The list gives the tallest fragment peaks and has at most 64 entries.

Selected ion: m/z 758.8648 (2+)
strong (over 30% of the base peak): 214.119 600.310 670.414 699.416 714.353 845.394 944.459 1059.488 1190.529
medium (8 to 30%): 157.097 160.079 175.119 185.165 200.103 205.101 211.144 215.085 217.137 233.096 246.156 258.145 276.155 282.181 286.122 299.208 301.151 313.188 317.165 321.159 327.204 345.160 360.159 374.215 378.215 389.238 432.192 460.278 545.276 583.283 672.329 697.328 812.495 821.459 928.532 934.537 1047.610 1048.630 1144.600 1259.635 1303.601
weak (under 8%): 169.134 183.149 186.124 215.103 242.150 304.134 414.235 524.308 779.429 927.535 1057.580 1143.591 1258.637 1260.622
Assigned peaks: 157.097 is GV internal, 175.119 is y_1, 186.124 is a_3, 200.103 is QA internal, 214.119 is b_3, 215.103 is DV internal, 246.156 is y_2, 299.208 is a_4, 327.204 is b_4, 345.160 is VMN internal, 360.159 is IMD internal, 374.215 is y_3, 583.283 is y_5-NH3, 600.310 is y_5, 697.328 is y_6-NH3, 714.353 is y_6, 845.394 is y_7, 944.459 is y_8, 1059.488 is y_9, 1190.529 is y_10
Possible identities: {"GGVIMDVMNPEQAR": "secure, 99%"}
Theoretical neutral mass: 1515.7174 Da
Mass error: -1.5 ppm
Matched intensity: 49%
Bonds covered: 10 of 13
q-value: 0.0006
Stretches of unproven order: G1-V3, P10-E11

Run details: Protease for the digest: trypsin. The measurements were made on Q Exactive.